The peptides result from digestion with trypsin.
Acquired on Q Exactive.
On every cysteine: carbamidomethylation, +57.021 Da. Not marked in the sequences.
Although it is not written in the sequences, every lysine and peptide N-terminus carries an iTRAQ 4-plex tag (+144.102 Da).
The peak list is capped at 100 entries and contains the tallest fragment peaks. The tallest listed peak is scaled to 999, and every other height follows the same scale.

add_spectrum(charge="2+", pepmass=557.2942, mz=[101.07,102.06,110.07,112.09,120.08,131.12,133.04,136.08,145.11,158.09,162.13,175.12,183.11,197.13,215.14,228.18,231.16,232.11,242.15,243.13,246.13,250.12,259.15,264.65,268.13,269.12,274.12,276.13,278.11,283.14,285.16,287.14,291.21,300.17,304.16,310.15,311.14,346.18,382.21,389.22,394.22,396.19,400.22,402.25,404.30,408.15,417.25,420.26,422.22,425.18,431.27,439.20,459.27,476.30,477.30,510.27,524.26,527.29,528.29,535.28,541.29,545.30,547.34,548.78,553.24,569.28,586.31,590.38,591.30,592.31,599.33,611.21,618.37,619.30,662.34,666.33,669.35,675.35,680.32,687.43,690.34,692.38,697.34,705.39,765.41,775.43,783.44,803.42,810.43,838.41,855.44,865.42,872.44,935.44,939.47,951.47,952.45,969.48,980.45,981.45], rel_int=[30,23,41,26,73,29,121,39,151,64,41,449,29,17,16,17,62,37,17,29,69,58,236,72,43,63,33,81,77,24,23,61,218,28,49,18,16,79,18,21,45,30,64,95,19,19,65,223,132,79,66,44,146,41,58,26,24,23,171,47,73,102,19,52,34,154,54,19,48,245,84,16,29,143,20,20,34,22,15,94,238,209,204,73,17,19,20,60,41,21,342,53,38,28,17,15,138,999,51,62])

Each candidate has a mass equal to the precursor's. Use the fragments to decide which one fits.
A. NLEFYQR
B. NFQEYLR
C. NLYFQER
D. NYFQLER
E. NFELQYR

Answer: D
b and y ions with a match: 4 for A, 4 for B, 6 for C, 12 for D and 4 for E.

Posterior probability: 99%
Identified fragments: {"immonium Q": 101.07, "immonium E": 102.06, "immonium R-NH3": 112.09, "immonium F": 120.08, "immonium Y": 136.08, "whole tag": 145.11, "y1-NH3": 158.09, "y1": 175.12, "a1": 231.16, "b1": 259.15, "y2-NH3": 287.14, "y2": 304.16, "int(FQL)": 389.22, "a2": 394.22, "y3-NH3": 400.22, "y3": 417.25, "b2": 422.22, "int(YFQ)": 439.20, "y4-H2O": 527.29, "a3": 541.29, "y4": 545.30, "p-NH3(2+)": 548.78, "b3": 569.28, "a4": 669.35, "y5-NH3": 675.35, "b4-NH3": 680.32, "y5": 692.38, "b4": 697.34, "b5": 810.43, "y6-NH3": 838.41, "y6": 855.44, "b6": 939.47}